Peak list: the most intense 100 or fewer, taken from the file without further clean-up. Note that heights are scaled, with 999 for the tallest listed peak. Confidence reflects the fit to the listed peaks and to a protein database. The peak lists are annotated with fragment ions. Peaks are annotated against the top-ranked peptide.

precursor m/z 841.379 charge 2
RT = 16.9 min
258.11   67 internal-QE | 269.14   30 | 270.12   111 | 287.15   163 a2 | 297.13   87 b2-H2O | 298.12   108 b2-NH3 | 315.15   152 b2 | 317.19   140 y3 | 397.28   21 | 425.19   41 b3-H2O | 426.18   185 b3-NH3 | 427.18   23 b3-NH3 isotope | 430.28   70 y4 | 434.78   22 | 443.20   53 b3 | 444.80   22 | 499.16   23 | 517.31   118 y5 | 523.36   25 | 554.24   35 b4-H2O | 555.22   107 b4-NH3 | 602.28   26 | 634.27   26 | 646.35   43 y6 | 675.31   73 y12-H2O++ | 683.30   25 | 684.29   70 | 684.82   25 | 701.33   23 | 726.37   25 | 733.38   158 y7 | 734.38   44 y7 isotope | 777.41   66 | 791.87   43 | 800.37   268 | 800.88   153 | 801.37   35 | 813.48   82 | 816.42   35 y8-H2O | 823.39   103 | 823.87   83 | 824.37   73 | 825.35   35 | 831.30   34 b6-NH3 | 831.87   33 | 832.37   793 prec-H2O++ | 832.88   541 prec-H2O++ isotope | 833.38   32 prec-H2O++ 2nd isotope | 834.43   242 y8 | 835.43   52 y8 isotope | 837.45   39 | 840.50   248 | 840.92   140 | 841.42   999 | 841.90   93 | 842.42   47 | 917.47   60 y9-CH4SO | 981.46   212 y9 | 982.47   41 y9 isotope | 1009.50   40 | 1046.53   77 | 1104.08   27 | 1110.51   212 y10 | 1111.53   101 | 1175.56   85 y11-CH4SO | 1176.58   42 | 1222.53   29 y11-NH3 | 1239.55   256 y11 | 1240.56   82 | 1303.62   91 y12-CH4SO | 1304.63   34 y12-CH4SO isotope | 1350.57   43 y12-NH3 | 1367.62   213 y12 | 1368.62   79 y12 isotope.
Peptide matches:
1) QWQEEM(+15.99)TSESLAAR | 99%
PTMs: oxidation on M6
Chemical formula: C69H108N20O27S
Share of listed intensity explained: 58%
Bond coverage: 10 of 13
Order not fixed by the main ion series: Q1-W2, A12-R14

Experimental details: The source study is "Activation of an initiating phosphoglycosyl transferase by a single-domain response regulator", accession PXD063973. The analysed material came from Myxococcus xanthus DK 1622. Sample conditions: strain: DK1622 background; material: cells. Proteolysis was carried out with trypsin. Acquired on Orbitrap Exploris 480 with HCD.